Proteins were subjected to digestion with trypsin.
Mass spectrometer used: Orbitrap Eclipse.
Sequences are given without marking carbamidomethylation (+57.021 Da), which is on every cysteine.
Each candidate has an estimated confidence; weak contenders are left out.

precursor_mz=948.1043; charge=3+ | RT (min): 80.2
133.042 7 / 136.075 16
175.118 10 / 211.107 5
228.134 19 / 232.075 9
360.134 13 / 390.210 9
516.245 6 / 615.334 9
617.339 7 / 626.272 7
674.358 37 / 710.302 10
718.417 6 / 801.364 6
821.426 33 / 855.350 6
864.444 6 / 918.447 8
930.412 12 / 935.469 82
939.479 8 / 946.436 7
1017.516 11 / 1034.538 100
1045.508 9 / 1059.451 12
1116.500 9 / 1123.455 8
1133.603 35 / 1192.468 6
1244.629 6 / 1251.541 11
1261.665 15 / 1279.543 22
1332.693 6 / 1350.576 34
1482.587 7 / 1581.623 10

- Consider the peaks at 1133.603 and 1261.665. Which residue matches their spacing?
  For a gap of 128.062, the match is glutamine (Q), with residue mass 128.059.

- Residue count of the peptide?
  Peptide length = 24 residues.

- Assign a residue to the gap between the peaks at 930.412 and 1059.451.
  For a gap of 129.039, the match is glutamate (E), with residue mass 129.043.

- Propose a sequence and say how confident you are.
  VQSWYHEEGYACAQVVNFGNLNTR - firm, 99%

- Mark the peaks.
  imm. C(cam)	133.04
imm. Y	136.08
y1+	175.12
b2-NH3+	211.11
b2+	228.13
internal AC	232.08
internal CAQ	360.13
y3+	390.21
y5+	617.34
y6+	674.36
b6+	801.36
y7+	821.43
b14++	855.35
y8-NH3+	918.45
b7+	930.41
y8+	935.47
y9-NH3+	1017.52
y9+	1034.54
b8+	1059.45
y10+	1133.60
y11-NH3+	1244.63
a10+	1251.54
y11+	1261.67
b10+	1279.54
y12+	1332.69
b11+	1350.58
b13+	1581.62

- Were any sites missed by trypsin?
  No missed cleavages.